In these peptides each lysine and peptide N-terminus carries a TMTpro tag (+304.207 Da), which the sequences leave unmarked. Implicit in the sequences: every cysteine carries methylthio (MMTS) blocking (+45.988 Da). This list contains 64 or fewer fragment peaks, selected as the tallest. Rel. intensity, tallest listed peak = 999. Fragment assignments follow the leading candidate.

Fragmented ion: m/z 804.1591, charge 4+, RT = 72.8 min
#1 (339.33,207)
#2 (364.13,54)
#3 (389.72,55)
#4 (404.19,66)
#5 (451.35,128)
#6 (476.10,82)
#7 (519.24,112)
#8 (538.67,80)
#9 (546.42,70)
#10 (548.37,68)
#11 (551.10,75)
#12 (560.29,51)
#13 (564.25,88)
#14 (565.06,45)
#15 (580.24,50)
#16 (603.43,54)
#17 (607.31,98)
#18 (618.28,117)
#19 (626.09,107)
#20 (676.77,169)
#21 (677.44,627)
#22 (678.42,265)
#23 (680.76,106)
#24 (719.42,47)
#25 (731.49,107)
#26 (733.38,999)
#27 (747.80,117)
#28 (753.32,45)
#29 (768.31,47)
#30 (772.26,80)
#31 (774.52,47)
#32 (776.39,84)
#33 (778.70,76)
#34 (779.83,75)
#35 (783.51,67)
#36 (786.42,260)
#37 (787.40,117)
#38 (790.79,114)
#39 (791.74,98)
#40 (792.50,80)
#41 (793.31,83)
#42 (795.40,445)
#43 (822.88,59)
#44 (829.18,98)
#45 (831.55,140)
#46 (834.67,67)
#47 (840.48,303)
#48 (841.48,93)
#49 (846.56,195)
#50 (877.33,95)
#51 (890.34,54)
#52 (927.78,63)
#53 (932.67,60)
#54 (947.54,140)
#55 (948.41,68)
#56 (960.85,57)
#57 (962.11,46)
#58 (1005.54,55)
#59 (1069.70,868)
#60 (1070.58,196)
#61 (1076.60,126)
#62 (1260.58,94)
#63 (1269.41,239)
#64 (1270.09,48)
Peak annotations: 451.35: y1 +K; 580.24: y2 +E; 677.44: y3 +P; 339.33: y3 2+; 389.72: y4 2+ +T; 1076.60: y7 +PNS; 603.43: y8 2+ +E; 877.33: y10 2+ +KD; 927.78: y11 2+ +T; 607.31: b8 2+; 731.49: b10 2+ +FT; 947.54: b11 2+ +K; 1069.70: b13 2+ +DE; 1269.41: b17 2+; 364.13: a1; 1260.58: b17-NH3 2+ or b17-H2O 2+; 678.42: y3 isotope
Ranked matches: {"SDSEDICLFTKDEPNSTPEK": "99%"}
PTMs: only the fixed ones; Formula: C119[13C]21H224N26[15N]6O48S2; Matched intensity: 37%; Cleavages seen: 10 of 19; Species: Homo sapiens; Residues whose order the peaks leave open: S1-L8, P14-S16

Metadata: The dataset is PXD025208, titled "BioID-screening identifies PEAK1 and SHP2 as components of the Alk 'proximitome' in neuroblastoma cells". The sample was obtained from Homo sapiens. Proteolysis was carried out with trypsin. Measured on Orbitrap Fusion Lumos (CID). The fragment scans are low resolution (about ±0.5 m/z).